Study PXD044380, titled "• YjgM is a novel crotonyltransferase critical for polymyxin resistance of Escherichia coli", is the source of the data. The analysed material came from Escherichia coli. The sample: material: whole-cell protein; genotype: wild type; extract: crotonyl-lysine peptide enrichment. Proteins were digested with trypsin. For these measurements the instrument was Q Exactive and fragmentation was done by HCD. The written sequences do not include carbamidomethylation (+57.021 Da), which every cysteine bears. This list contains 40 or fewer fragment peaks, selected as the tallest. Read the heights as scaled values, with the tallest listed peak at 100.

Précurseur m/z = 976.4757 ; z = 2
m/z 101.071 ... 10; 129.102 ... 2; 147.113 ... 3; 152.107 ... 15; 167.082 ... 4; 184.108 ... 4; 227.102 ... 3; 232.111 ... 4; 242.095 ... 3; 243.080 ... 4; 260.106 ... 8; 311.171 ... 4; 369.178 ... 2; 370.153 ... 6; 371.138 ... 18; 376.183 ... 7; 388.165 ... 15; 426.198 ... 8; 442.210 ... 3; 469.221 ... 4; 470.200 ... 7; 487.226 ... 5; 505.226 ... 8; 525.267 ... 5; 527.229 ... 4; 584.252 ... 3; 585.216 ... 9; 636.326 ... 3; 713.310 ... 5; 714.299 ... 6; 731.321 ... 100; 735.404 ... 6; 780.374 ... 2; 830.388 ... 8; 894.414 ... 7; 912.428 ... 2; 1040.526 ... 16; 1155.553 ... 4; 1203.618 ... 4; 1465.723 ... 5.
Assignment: QMQVGGK(+68.03)DPLVPEENDK
Estimated confidence: 99%
Chemical formula: C83H134N22O30S; Monoisotopic mass: 1950.9357 Da; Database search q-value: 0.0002; Taxon: Escherichia coli; Stretches of unproven order: Q1-M2, G5-K7, P9-L10, P12-E13, N15-D16
Fragment matches: 101.071 a1, 129.102 y1-H2O, 147.113 y1, 227.102 internal-PE, 232.111 a2, 242.095 b2-H2O, 243.080 b2-NH3, 260.106 b2, 311.171 internal-GGK(+68.03), 369.178 internal-GK(+68.03)D, 370.153 b3-H2O, 371.138 b3-NH3, 376.183 y3, 388.165 b3, 426.198 internal-GGK(+68.03)D, 469.221 b4-H2O, 505.226 y4, 527.229 b5-NH3, 584.252 b6-NH3, 585.216 internal-PEEND, 713.310 y6-H2O, 714.299 y6-NH3, 731.321 y6, 780.374 b7-NH3, 830.388 y7, 894.414 b8-H2O, 912.428 b8, 1040.526 y9, 1155.553 y10, 1203.618 b11-H2O, 1465.723 y13